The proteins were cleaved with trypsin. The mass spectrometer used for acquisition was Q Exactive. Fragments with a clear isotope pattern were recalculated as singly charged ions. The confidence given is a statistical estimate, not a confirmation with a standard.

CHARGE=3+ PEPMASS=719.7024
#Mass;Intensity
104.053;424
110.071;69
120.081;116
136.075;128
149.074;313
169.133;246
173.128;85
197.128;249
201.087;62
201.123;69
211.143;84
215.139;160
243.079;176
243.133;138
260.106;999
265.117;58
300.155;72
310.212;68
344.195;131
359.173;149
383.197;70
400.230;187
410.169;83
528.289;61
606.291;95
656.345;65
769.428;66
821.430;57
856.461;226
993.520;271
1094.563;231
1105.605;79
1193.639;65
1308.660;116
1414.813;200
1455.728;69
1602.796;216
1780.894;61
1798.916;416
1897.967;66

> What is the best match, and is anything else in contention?
* MQVPVFFDVTHSLQQPGAR [99%]

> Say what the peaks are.
y(4)	400.230
y(5)	528.289
y(6)	656.345
y(7)	769.428
y(8)	856.461
y(9)	993.520
y(10)	1094.563
y(11)	1193.639
y(12)	1308.660
y(13)	1455.728
y(14)	1602.796
y(16)	1798.916
b(2)	260.106
b(3)	359.173
y(16)-H2O	1780.894
b(2)-NH3	243.079
int(VP-CO)	169.133
int(VT-CO)	173.128
int(VP)	197.128
int(VT)	201.123
int(PVF)	344.195
int(FFD)	410.169
int(PVFFD)	606.291
M immonium	104.053
H immonium	110.071
F immonium	120.081

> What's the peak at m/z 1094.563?
The peak at m/z 1094.563 comes from y(10), that is, the last 10 residues (THSLQQPGAR), charge 1+.

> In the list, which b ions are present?
b2 and b3.

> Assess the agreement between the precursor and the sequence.
A theoretical m/z of 719.7018 puts the error at +0.8 ppm.